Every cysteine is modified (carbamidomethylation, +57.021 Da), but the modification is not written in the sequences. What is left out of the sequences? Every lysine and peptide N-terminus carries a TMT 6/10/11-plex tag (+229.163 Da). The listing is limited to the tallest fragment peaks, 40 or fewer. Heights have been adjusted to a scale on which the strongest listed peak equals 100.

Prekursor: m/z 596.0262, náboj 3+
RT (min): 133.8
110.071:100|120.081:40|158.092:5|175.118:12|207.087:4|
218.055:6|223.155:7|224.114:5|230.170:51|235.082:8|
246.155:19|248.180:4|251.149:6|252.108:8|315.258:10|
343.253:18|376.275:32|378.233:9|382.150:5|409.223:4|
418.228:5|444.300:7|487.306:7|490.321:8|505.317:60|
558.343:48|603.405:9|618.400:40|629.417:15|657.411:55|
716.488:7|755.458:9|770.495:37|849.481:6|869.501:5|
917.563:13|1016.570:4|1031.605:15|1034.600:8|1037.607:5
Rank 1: LTNVLFNHLEK
Confidence in the match: 0.99
Runners-up: none in contention
Modifications: only the fixed ones; Formula: C77[13C]8H138N18[15N]2O21; Calculated mass: 1785.0554 Da; Precursor mass error: +0.7 ppm; Precursor neutral mass: 1785.057 Da
Fragment assignments: H immonium = 110.07, F immonium = 120.08, int. HL-CO = 223.16, int. NH-CO = 224.11, whole tag = 230.17, int. HL = 251.15, int. NH = 252.11, a1+ = 315.26, b1+ = 343.25, y1+ = 376.28, y4++ = 378.23, b2+ = 444.30, y2-H2O+ = 487.31, y2+ = 505.32, b3+ = 558.34, y3+ = 618.40, a4+ = 629.42, b4+ = 657.41, y4+ = 755.46, b5+ = 770.50, y5+ = 869.50, b6+ = 917.56, y6+ = 1016.57, b7+ = 1031.61

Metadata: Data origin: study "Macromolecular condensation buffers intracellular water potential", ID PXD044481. Derived from Mus musculus. The sample: material: primary lung fibroblasts; tmt channels: control, hypoosmotic, hyperosmotic, low temperature, high temperature (duplicates) mixed in one run. Digestion enzyme: trypsin. Recorded with HCD fragmentation (instrument: Q Exactive).